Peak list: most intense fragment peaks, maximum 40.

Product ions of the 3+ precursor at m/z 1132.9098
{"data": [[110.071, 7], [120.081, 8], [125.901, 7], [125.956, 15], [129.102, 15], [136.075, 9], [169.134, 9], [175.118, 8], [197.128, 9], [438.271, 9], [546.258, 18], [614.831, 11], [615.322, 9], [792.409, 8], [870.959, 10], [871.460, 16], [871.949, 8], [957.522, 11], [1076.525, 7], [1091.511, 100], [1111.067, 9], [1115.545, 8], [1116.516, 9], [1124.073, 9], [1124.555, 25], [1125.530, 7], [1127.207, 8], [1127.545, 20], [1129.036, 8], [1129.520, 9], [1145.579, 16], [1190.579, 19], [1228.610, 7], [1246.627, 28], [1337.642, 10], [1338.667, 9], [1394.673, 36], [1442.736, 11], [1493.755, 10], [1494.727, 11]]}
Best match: IVSRMEQLGMTPVLQGYVGFVPSDFQENVR
Probability correct: 90%
Not ruled out: none found
Formula: C151H238N40O45S2
Precursor mass error: +2.0 ppm
Share of listed intensity explained: 63%
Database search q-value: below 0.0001
Protein: Alpha-N-acetylglucosaminidase (Amuc_1220, B2URG0)
Position in protein: 223-252
Annotation: {"1091.511": "y9", "1394.673": "y12", "1246.627": "b11", "1190.579": "y10", "546.258": "y9^2+", "1145.579": "b10", "871.460": "b16^2+ M+1", "1442.736": "b13", "957.522": "b8", "1493.755": "y13", "1337.642": "y11", "870.959": "b16^2+", "169.134": "PV-CO internal", "438.271": "PVLQ internal", "197.128": "PV internal", "136.075": "imm. Y", "120.081": "imm. F", "792.409": "y6", "175.118": "y1", "1228.610": "b11-H2O"}

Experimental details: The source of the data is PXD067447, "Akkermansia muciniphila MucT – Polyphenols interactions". Origin (species): Akkermansia muciniphila ATCC BAA-835. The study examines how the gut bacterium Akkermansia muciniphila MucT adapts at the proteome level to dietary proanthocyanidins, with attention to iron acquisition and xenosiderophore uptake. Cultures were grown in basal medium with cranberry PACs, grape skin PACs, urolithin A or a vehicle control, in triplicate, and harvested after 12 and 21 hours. Conditions of this sample: strain: MucT (ATCC BAA-835); material: cells; medium: basal medium; treatment: vehicle control; time: 21 h. The digestion used trypsin. MS/MS on Orbitrap Exploris 480, fragmentation by HCD.